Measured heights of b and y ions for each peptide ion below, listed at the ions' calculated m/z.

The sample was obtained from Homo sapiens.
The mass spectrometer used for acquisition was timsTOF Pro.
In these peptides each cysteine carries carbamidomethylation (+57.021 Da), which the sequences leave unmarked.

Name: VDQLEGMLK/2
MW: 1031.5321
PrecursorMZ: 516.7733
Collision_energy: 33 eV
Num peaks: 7
260.1969 902 y_2
343.1612 579 b_3
448.2588 999 y_4
577.3014 719 y_5
690.3855 920 y_6
818.4440 482 y_7
933.4710 561 y_8

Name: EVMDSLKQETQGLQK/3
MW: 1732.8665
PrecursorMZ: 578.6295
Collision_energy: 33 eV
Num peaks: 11
275.1714 761 y_2
388.2554 384 y_3
530.2933 561 y_9^2
630.3513 922 y_11^2
674.3832 577 y_6
687.8648 999 y_12^2
753.3851 761 y_13^2
803.3968 300 b_7
803.4258 246 y_7
931.4553 761 b_8
931.4843 423 y_8

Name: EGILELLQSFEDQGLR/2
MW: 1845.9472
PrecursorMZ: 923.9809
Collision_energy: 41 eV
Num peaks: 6
300.1554 858 b_3
717.3526 610 y_6
768.4502 999 b_7
896.5088 716 b_8
951.4531 80 y_8
1305.6797 469 y_11

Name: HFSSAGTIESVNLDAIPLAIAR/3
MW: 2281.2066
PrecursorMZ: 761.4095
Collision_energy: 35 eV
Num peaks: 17
246.1561 990 y_2
285.1346 645 b_2
320.7107 500 y_6^2
543.3613 836 y_5
640.4141 818 y_6
672.3331 772 b_13^2
688.3049 736 b_7
729.8466 999 b_14^2
753.4981 627 y_7
801.3890 418 b_8
824.5353 999 y_8
930.4316 481 b_9
939.5622 608 y_9
1052.6462 509 y_10
1116.5320 263 b_11
1166.6892 427 y_11
1230.5750 91 b_12

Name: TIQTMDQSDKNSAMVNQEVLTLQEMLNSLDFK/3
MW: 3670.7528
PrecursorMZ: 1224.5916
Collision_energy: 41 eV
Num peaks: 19
409.2082 571 y_3
522.2922 376 y_4
723.3672 376 y_6
825.8767 406 b_15^2
836.4512 308 y_7
882.8982 428 b_16^2
890.4635 488 y_15^2
967.4917 421 y_8
1011.5142 428 y_17^2
1060.9830 623 b_19^2
1117.5250 503 b_20^2
1168.0488 511 b_21^2
1224.5909 999 b_22^2
1224.5929 751 y_10
1288.6202 458 b_23^2
1337.6770 323 y_11
1420.6373 706 b_13
1438.7246 473 y_12
1689.7968 248 b_30^2

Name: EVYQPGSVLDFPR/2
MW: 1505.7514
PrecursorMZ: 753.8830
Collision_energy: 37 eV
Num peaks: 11
392.1816 753 b_3
419.2401 528 y_3
534.2671 268 y_4
647.3511 297 y_5
746.4196 311 y_6
833.4516 65 y_7
890.4730 72 y_8
973.4989 239 b_9
987.5258 999 y_9
1115.5844 348 y_10
1278.6477 492 y_11